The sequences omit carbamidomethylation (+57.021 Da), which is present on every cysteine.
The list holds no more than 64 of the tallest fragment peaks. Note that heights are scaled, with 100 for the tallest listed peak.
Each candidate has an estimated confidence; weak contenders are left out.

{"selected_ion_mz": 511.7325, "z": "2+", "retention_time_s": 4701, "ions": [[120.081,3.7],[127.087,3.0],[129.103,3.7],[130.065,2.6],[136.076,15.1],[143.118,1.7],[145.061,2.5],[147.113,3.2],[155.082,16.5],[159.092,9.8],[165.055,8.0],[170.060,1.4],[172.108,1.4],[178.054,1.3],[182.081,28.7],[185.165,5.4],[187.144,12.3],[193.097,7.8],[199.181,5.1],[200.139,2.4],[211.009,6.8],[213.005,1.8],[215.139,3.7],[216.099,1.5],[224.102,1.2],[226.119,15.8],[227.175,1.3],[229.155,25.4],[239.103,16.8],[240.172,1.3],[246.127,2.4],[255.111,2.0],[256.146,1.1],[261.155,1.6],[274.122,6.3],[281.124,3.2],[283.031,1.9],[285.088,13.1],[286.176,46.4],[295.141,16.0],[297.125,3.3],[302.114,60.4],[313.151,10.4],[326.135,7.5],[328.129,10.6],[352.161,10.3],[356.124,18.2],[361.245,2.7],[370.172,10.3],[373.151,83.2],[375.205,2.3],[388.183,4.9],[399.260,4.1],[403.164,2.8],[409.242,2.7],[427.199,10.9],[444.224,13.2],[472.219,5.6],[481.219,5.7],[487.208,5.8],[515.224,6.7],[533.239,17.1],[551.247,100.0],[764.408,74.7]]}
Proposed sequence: WDAVPGASGY
ID confidence: 99%
Formula: C47H63N11O15
Calculated mass: 1021.4505 Da
Mass error: -0.1 ppm
Intensity explained: 54%
Bonds covered: 6 of 9
Source protein: Collagen alpha-1(XIV) chain (COL14A1, Q05707)
Organism: Homo sapiens
Specificity: one end was not made by the enzyme
Stretches of unproven order: W1-D2, P5-A7
Annotation:
y6+ 551.25
b3+ 373.15
b2+ 302.11
y1+ 182.08
y6-H2O+ 533.24
y2+ 239.10
internal PG 155.08
internal PGA 226.12
Imm-Y 136.08
a4+ 444.22
internal PGAS 313.15
internal PGASG 370.17
Imm-W 159.09
y3+ 326.14
a2+ 274.12
b4+ 472.22
internal PG-CO 127.09
internal SG 145.06
internal GAS 216.10

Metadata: Taxonomy: Homo sapiens. The study asks whether the tumor extracellular matrix directly educates tumor-associated macrophage phenotypes in ovarian cancer omental metastasis. Patient metastatic tissues were decellularized, and their ECM composition was profiled by ECM-focused proteomics; these profiles were grouped into ECM composition groups and related to disease score and immune cell counts. Monocytes were then cultured on the decellularized tissues. Sample details: clinical group: ovarian cancer metastasis; extract: ECM enrichment, urea solubilization, trypsin digest. Digestion protease: trypsin. The mass spectrometer used for acquisition was Q Exactive.